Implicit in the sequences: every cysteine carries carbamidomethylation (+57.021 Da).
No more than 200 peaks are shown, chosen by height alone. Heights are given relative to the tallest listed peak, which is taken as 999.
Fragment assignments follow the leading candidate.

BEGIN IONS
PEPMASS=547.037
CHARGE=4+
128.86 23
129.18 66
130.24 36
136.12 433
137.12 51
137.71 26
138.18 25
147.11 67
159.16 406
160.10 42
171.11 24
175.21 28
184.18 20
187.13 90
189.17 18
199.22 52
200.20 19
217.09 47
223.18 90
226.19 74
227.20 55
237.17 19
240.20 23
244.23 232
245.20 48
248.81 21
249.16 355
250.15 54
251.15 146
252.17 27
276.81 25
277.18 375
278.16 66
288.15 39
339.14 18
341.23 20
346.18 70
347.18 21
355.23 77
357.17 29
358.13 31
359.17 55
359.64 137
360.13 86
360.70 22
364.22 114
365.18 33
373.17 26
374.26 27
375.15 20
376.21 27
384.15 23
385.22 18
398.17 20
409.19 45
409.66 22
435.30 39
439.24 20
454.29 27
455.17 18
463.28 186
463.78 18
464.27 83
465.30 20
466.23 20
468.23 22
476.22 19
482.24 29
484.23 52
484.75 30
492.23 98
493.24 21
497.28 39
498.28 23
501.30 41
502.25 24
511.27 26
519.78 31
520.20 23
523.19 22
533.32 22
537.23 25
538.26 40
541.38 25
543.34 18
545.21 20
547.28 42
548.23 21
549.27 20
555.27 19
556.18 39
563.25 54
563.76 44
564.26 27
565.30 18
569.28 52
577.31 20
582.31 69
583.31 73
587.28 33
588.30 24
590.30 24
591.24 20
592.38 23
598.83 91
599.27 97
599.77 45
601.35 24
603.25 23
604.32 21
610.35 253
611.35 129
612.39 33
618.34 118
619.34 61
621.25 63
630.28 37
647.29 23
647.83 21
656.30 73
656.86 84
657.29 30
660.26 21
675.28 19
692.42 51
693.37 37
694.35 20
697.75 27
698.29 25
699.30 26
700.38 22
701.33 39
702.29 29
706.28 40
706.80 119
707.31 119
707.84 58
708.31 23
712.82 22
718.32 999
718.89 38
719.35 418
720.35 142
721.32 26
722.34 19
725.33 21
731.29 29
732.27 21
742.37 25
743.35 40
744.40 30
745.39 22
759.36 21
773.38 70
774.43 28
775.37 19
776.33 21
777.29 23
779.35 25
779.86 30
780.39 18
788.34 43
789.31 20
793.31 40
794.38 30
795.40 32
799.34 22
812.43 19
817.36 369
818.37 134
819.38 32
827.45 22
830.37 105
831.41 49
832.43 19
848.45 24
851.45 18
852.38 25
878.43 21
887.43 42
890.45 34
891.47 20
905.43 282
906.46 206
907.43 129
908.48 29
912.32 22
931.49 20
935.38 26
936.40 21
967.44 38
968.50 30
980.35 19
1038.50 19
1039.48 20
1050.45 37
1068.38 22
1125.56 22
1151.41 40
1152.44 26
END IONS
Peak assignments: [(147.11, "y1"), (244.23, "y2"), (373.17, "y3"), (187.13, "y3(2+)"), (501.30, "y4"), (630.28, "y5"), (830.37, "y7"), (1125.56, "y10"), (598.83, "y11(2+)"), (707.31, "y13(2+)"), (251.15, "b2"), (364.22, "b3"), (463.28, "b4"), (610.35, "b5"), (773.38, "b6"), (223.18, "a2"), (136.12, "imm Y"), (365.18, "b3 13C"), (611.35, "b5 13C"), (774.43, "b6 13C"), (831.41, "y7 13C")]
Suggested sequence: HLIVFYTDASAHSLEKEPK - high
PTMs: none
Elemental formula: C100H153N25O30
Theoretical neutral mass: 2184.1215 Da
Bond coverage: 13 of 18
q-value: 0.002
Source protein: VWFA domain-containing protein (Tery_3508, Q10YS6)
Residues: 136-154
Taxon: Trichodesmium erythraeum
Observed mass: 2184.119 Da

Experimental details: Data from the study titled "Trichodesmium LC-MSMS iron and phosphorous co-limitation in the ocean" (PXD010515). The sample was obtained from Trichodesmium erythraeum IMS101. Recorded for this sample: strain: IMS101. Proteolysis: trypsin. Instrument: Orbitrap Fusion. Fragment tolerance: 0.5 m/z.